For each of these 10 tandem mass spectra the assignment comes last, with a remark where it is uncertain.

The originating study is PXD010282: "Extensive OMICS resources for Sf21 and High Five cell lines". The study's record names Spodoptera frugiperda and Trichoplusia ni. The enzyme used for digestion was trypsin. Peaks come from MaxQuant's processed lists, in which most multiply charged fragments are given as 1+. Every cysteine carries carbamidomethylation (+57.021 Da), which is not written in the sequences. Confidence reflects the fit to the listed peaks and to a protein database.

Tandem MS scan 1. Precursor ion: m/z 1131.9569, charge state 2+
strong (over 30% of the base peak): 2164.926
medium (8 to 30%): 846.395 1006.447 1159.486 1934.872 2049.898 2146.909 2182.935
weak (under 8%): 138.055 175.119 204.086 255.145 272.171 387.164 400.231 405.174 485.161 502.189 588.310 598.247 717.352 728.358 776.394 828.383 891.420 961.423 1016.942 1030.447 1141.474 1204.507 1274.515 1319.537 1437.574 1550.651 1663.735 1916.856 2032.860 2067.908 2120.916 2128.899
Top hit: DDRDLLYDES(ph)DEESTGAPR
Confidence in the match: 0.98
Modified residues: phosphorylation on S10
Monoisotopic mass: 2261.8961 Da
Mass error: +1.4 ppm
Intensity explained: 48%
Measured neutral mass: 2261.899 Da
Order not shown by the fragments: E9-S10, S14-T15, G16-A17
Assigned peaks:
ion	m/z
y1	175.119
y2	272.171
y4	400.231
y6	588.310
y7	717.352
y8	846.395
y9	961.423
y17	2032.860
b3	387.164
b4	502.189
b6	728.358
b7	891.420
b8	1006.447
y2-NH3	255.145
y8-H2O	828.383
y10-H3PO4	1030.447
y11-H3PO4	1159.486
y12-H3PO4	1274.515
y13-H3PO4	1437.574
y14-H3PO4	1550.651
y15-H3PO4	1663.735
y17-H3PO4	1934.872
y18-H3PO4	2049.898
b4-NH3	485.161
b5-NH3	598.247
b10-H3PO4	1204.507
b11-H3PO4	1319.537

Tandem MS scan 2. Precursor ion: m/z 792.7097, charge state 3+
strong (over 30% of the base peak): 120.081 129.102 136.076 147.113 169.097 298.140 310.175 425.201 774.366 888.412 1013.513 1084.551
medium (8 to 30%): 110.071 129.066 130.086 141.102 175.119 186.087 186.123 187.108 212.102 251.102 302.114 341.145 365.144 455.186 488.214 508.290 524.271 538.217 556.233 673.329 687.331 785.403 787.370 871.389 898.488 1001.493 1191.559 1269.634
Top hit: FGKPNENTPAEW(kyn)LNSYVDYK
Confidence in the match: 0.90
Modified residues: oxidation to kynurenine on W12
Monoisotopic mass: 2375.1070 Da
Mass error: +0.1 ppm
Intensity explained: 74%
Measured neutral mass: 2375.107 Da
Order not shown by the fragments: F1-E6, P9-E11, L13-N14
Assigned peaks:
ion	m/z
y1	147.113
y2	310.175
y3	425.201
y4	524.271
y5	687.331
y6	774.366
y8	1001.493
y9	1191.559
b6	673.329
b7	787.370
b8	888.412
y1-H2O	129.102
y1-NH3	130.086
b8-NH3	871.389
int(PA-CO)	141.102
int(PA)	169.097
int(GK)	186.123
int(PN)	212.102
int(SY)	251.102
int(PAE)	298.140
int(PNE)	341.145
int(NSY)	365.144
int(PNEN)	455.186
int(PAEW(kyn))	488.214
int(PNENT)	556.233
F immonium	120.081
Y immonium	136.076

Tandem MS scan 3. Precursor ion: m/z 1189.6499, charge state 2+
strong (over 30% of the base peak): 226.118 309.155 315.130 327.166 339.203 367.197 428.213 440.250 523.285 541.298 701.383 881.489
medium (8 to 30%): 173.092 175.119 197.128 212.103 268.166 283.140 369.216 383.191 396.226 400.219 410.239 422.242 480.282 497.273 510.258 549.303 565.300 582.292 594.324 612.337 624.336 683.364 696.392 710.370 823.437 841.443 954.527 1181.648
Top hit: DAQLIQTALNLSPVAAAPQTLTAA
Confidence in the match: 0.90
Modified residues: none
Monoisotopic mass: 2377.2853 Da
Mass error: -0.0 ppm
Intensity explained: 58%
Measured neutral mass: 2377.285 Da
Peptide ends: one end was not made by the enzyme
Order not shown by the fragments: D1-Q3, Q6-A8, N10-L11, S12-A17, P18-A24
Assigned peaks:
ion	m/z
y7	701.383
b3	315.130
b4	428.213
b5	541.298
b8	841.443
b9	954.527
b11	1181.648
b5-H2O	523.285
b8-H2O	823.437
a4	400.219
int(PVA)	268.166
int(PQT-H2O)	309.155
int(PQT)	327.166
int(PVAA)	339.203
int(PVAAA)	410.239
int(PQTL)	440.250
int(PQTLTA)	612.337

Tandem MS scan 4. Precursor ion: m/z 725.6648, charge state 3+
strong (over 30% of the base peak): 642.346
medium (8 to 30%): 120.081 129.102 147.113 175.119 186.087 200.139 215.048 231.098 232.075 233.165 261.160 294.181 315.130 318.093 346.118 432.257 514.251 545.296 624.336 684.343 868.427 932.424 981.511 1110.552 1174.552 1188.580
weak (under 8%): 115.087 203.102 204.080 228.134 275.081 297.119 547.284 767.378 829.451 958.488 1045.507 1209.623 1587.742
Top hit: ACNLEGQEVELTM(ox)HDGTVR
Confidence in the match: 0.99
Modified residues: oxidation on M13
Monoisotopic mass: 2173.9732 Da
Mass error: -0.3 ppm
Intensity explained: 38%
Measured neutral mass: 2173.973 Da
Peptide ends: one end was not made by the enzyme
Order not shown by the fragments: A1-C2, L4-E5, G6-V9, T12-M13, G16-V18
Assigned peaks:
ion	m/z
y1	175.119
y4	432.257
y5	547.284
y6	684.343
y8	932.424
y9	1045.507
y10	1174.552
y14	1587.742
b2	232.075
b3	346.118
y7-CH4SO	767.378
y8-CH4SO	868.427
y9-CH4SO	981.511
y9-H2O²⁺	514.251
y10-CH4SO	1110.552
y11-CH4SO	1209.623
a2	204.080
int(EGQ-H2O)	297.119
int(EGQ)	315.130

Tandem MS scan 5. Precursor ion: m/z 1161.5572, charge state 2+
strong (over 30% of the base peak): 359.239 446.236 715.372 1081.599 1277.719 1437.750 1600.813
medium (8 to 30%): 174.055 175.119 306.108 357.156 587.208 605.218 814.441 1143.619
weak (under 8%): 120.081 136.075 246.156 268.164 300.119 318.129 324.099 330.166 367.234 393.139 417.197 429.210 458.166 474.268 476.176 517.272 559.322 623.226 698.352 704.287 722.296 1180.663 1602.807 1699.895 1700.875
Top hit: SW(diox)STEVYCPVPGLVPTAPSSR
Confidence in the match: 0.90
Modified residues: dioxidation on W2
Monoisotopic mass: 2321.0998 Da
Mass error: +0.0 ppm
Intensity explained: 85%
Measured neutral mass: 2321.100 Da
Order not shown by the fragments: S1-W2, T4-E5, P11-L13, P15-T16, P18-S20
Assigned peaks:
ion	m/z
y1	175.119
y4	446.236
y5	517.272
y7	715.372
y8	814.441
y11	1081.599
y12	1180.663
y13	1277.719
y14	1437.750
y15	1600.813
y16	1699.895
b2	306.108
b3	393.139
b5	623.226
b6	722.296
y4-NH3	429.210
y7-NH3	698.352
b4-H2O	476.176
b5-H2O	605.218
b6-H2O	704.287
int(PGL)	268.164
int(STE-H2O)	300.119
int(STE)	318.129
int(YC)	324.099
int(TEV)	330.166
int(CPV)	357.156
int(VPGL)	367.234
int(STEV)	417.197
Y immonium	136.075

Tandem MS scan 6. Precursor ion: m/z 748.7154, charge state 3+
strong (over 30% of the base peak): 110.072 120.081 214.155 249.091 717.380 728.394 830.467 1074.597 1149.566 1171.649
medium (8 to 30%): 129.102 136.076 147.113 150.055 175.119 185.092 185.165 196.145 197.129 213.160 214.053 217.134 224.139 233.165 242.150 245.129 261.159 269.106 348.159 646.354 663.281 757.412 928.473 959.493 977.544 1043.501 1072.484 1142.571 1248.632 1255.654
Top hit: FLMHNADKDPPFIAQETLR isolated at M+1
Confidence in the match: 0.90
Modified residues: none
Monoisotopic mass: 2242.1205 Da
Intensity explained: 44%
Measured neutral mass: 2243.124 Da (M+1 peak)
Order not shown by the fragments: F1-L2, M3-D9, I13-A14, Q15-L18
Assigned peaks:
ion	m/z
y1	175.119
y5	646.354
y7	830.467
y8	977.544
y9	1074.597
y10	1171.649
b2	261.159
b9	1072.484
a2	233.165
int(PF-CO)	217.134
int(PF)	245.129
int(MH)	269.106
H immonium	110.072
F immonium	120.081

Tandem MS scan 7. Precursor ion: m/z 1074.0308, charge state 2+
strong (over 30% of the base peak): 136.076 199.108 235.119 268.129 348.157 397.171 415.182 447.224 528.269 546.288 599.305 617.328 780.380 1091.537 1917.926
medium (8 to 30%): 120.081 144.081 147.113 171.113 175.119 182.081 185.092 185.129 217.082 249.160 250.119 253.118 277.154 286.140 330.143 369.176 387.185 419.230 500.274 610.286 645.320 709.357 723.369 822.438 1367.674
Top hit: IYPSYVVASSSNVPTSELAY
Confidence in the match: 0.90
Modified residues: none
Monoisotopic mass: 2146.0470 Da
Mass error: +0.0 ppm
Intensity explained: 20%
Measured neutral mass: 2146.047 Da
Peptide ends: one end was not made by the enzyme
Order not shown by the fragments: I1-Y2, P3-V6, A8-V13, P14-L18
Assigned peaks:
ion	m/z
y1	182.081
y2	253.118
y7	780.380
b2	277.154
b6	723.369
b7	822.438
b13	1367.674
a2	249.160
Y immonium	136.076

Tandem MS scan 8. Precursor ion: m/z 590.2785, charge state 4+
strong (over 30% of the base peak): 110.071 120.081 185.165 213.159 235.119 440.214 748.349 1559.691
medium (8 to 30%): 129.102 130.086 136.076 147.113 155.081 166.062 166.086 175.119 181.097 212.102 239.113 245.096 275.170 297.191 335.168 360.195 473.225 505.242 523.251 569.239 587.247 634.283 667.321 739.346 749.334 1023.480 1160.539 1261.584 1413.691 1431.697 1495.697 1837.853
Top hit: LVM(ox)PGGIDPHTHFELEM(diox)MGAK
Confidence in the match: 0.20
Next best: LVM(ox)PGGIDPHTHFELEMM(diox)GAK, 0.15
The site of the modification is ambiguous.
Measured neutral mass: 2357.085 Da
Assigned peaks under the best match:
ion	m/z
y1	147.113
y3	275.170
y5	569.239
y13	1559.691
b2	213.159
b3	360.195
y1-H2O	129.102
y1-NH3	130.086
a2	185.165
int(PGG)	212.102
int(PGGID)	440.214
int(PHTH)	473.225
int(PHTHFE)	749.334
H immonium	110.071
F immonium	120.081

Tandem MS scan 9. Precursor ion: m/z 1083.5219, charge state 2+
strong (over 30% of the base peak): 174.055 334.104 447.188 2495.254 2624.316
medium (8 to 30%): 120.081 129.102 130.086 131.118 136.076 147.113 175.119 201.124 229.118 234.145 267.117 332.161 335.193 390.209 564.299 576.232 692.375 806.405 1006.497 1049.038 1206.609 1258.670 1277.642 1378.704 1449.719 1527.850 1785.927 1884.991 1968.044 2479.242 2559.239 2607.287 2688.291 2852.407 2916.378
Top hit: VASEDSGAATATVGLW(diox)IDAGSR
Confidence in the match: 0.35
Measured neutral mass: 2165.029 Da
Assigned peaks:
ion	m/z
y1	175.119
y4	390.209
y9	1006.497
y11	1206.609
y12	1277.642
y13	1378.704
y14	1449.719

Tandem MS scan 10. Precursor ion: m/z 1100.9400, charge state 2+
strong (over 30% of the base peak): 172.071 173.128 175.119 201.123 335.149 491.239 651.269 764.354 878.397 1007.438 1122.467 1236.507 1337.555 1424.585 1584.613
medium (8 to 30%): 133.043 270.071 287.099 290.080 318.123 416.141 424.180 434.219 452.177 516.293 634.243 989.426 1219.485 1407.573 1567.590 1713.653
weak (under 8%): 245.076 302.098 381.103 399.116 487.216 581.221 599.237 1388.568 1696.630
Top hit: SLNGDECSTNDENLCGVCR isolated at M+1
Confidence in the match: 0.99
Modified residues: only the fixed ones
Monoisotopic mass: 2198.8627 Da
Intensity explained: 93%
Measured neutral mass: 2199.865 Da (M+1 peak)
Order not shown by the fragments: S1-L2, N3-D5
Assigned peaks:
ion	m/z
y1	175.119
y2	335.149
y3	434.219
y4	491.239
y5	651.269
y6	764.354
y7	878.397
y8	1007.438
y9	1122.467
y10	1236.507
y11	1337.555
y12	1424.585
y13	1584.613
y14	1713.653
b2	201.123
b5	487.216
y2-NH3	318.123
y5-NH3	634.243
y8-H2O	989.426
y10-NH3	1219.485
y12-NH3	1407.573
y13-NH3	1567.590
y14-NH3	1696.630
a2	173.128
int(NG)	172.071
int(DE)	245.076
int(NGD)	287.099
int(EC)	290.080
int(GDE)	302.098
int(NGDE)	416.141
C(cam) immonium	133.043